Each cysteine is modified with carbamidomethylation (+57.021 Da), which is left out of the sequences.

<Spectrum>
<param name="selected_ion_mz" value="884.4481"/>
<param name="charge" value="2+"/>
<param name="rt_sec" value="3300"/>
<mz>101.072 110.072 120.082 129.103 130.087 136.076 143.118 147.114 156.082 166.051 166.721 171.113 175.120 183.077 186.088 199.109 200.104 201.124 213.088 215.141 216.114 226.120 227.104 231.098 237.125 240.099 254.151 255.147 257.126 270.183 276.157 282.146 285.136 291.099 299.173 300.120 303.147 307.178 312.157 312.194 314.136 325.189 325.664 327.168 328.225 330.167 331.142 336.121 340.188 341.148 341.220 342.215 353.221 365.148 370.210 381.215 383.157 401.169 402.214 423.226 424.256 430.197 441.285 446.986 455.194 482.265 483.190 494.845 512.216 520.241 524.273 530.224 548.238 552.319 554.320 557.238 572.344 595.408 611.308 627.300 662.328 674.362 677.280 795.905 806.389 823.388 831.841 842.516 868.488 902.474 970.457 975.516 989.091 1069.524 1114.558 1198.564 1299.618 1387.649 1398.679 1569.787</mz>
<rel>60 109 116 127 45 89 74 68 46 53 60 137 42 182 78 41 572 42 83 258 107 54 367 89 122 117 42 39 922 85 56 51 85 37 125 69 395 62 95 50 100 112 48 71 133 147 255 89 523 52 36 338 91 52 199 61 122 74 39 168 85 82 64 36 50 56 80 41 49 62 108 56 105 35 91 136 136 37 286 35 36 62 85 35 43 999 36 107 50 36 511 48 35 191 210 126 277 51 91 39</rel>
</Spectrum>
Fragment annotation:
| m/z | ion |
|---|---|
| 101.072 | immonium Q |
| 120.082 | immonium F |
| 129.103 | y1-H2O |
| 130.087 | y1-NH3 |
| 143.118 | int(GL-CO) |
| 147.114 | y1 |
| 171.113 | int(GL) |
| 183.077 | b2-NH3 |
| 186.088 | int(QG) |
| 200.104 | b2 |
| 201.124 | int(VT) |
| 213.088 | int(PD) |
| 231.098 | int(TE) |
| 240.099 | b3-NH3 |
| 257.126 | b3 |
| 270.183 | int(GLV) |
| 276.157 | y2 |
| 299.173 | int(QGL) |
| 300.120 | int(PDS) |
| 312.157 | int(VTE-H2O) |
| 330.167 | int(VTE) |
| 342.215 | a4 |
| 370.210 | b4 |
| 401.169 | int(PDST) |
| 423.226 | y3 |
| 524.273 | y4 |
| 548.238 | int(PDSTF) |
| 552.319 | b6-H2O |
| 611.308 | y5 |
| 677.280 | int(PDSTFQ[+0.9840]) |
| 823.388 | y7 |
| 970.457 | y8 |
| 1069.524 | y9 |
| 1198.564 | y10 |
| 1299.618 | y11 |
| 1398.679 | y12 |
Plausible peptides:
#1 AQGLVTEVFPDSTFQ[+0.9840]K - high, 99%
Chemical formula: C80H122N18O27
Monoisotopic mass: 1766.8727 Da
Protein match: Enoyl-CoA delta isomerase 2 (ECI2, O75521)
Position in protein: 313-328
Order not shown by the fragments: A1-Q2, P10-D11

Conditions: Organism of origin: Homo sapiens. Conditions of this sample: clinical group: histologically normal; time: adult; material: liver; extract: basic reversed-phase peptide fractionation; method: basic reversed-phase fractionation, LTQ Orbitrap Velos; fraction: 08. Peptide fragmentation: HCD.